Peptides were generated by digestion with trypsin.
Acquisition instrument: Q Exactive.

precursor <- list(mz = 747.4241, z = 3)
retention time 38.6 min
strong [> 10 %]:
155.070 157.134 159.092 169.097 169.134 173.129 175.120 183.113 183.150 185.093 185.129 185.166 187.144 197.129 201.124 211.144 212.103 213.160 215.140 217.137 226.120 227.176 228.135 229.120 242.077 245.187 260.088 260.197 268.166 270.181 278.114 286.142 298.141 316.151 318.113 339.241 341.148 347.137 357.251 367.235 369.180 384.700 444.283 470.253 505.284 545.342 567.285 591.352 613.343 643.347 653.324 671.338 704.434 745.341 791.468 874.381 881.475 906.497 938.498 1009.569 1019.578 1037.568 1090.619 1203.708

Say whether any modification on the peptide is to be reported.
No, none.

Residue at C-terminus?
Lysine, symbol K.

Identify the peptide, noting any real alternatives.
1) NKEEGLPIGVIAIDSIFSPIK [very high, 99%]

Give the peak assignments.
y2: 260.197
y3: 357.251
y4: 444.283
y5: 591.352
y6: 704.434
y7: 791.468
y8: 906.497
y9: 1019.578
y10: 1090.619
y11: 1203.708
b6: 671.338
b7²⁺: 384.700
b8: 881.475
b9: 938.498
b10: 1037.568
y3-H2O: 339.241
b2-NH3: 226.120
b6-H2O: 653.324
a6: 643.347
a10: 1009.569
internal IA-CO: 157.134
internal SI-CO: 173.129
internal SI-H2O: 183.113
internal LP-CO: 183.150
internal SP: 185.093
internal IA: 185.129
internal VI-CO: 185.166
internal SI: 201.124
internal LP: 211.144
internal VI: 213.160
internal ID: 229.120
internal GLP: 268.166
internal IGV: 270.181
internal IDS-H2O: 298.141
internal IDS: 316.151
internal PIGV: 367.235

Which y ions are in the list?
y2, y3, y4, y5, y6, y7, y8, y9, y10 and y11.

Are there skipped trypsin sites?
Yes, 1; the enzyme did not cut after K2.

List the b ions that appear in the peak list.
b6, b7, b8, b9 and b10.

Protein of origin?
DNA-directed RNA polymerase subunit alpha (rpoA, A0A0K2G9L2), residues 159 to 179.